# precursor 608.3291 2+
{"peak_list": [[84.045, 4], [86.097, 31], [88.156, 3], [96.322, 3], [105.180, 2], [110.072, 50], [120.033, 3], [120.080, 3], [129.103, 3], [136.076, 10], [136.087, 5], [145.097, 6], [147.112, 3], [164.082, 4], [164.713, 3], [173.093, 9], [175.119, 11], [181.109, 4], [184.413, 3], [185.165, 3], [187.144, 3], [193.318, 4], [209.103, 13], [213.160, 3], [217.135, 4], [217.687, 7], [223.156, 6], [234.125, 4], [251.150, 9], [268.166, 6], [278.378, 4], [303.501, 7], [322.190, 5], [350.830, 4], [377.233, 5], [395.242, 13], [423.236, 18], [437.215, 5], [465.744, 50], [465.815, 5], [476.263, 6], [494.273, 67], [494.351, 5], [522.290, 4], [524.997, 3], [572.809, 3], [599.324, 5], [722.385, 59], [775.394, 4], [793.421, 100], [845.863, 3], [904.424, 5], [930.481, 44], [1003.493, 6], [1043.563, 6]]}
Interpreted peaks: 86.097: imm L/I | 110.072: imm H | 136.076: imm Y | 145.097: a2 | 173.093: b2 | 175.119: y1 | 181.109: HA-CO internal | 209.103: HA internal | 223.156: LH-CO internal | 251.150: LH internal | 268.166: b3-H2O | 322.190: LHA internal | 395.242: a4 | 423.236: b4 | 437.215: HAID internal | 465.744: y8++ | 476.263: b5-H2O | 494.273: b5 | 522.290: y9++ | 572.809: y10++ | 599.324: p-H2O++ | 722.385: b7 | 793.421: y7 | 930.481: y8 | 1043.563: y9
Plausible peptides:
1) ATLHAIDVGYR [0.99]
Elemental formula: C54H86N16O16
Mass error: +2.4 ppm
Intensity explained: 82%
Bonds covered: 7 of 10
Precursor neutral mass: 1214.644 Da
Order not shown by the fragments: I6-D7, V8-Y10

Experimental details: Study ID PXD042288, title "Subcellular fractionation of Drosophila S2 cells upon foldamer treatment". Sample origin: Drosophila melanogaster. Recorded for this sample: material: cultured cells; medium: Schneider's Drosophila medium; time: 48 h. The enzyme used for digestion was trypsin. The spectra come from Q Exactive HF, and fragmentation was by HCD.